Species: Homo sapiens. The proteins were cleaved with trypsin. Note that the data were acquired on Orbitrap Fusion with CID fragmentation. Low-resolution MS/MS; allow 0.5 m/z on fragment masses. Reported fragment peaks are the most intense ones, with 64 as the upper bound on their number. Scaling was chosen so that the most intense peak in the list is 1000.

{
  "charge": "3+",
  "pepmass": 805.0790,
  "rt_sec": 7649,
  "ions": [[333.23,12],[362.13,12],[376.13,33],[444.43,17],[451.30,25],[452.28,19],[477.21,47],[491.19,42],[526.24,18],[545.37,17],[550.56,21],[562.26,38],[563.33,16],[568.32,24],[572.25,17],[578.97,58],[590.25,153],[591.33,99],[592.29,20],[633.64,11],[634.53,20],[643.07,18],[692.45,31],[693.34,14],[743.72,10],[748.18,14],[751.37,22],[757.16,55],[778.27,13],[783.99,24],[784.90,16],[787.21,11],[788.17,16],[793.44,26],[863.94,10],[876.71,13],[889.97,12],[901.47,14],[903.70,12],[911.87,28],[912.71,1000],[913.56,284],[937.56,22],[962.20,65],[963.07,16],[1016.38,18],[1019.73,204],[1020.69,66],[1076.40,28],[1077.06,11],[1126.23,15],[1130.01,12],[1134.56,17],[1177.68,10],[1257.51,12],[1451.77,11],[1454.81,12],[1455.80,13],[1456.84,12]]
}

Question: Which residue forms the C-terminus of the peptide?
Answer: The residue is lysine (K).

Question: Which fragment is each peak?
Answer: y1 at 451.30, y6++ at 550.56, y7++ at 578.97, y9++ at 692.45, y10++ at 757.16, y13++ at 912.71, y14++ at 962.20, y15++ at 1019.73, y16++ at 1076.40, b3 at 376.13, b4 at 491.19, b5 at 590.25, a5 at 562.26

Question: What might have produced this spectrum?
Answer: M[Oxidation]DIDVPDVEVQGPDWHLK[TMTpro] 99%

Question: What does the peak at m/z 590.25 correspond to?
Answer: m/z 590.25 is labelled b5, which refers to the first 5 residues (MDIDV), charge 1+.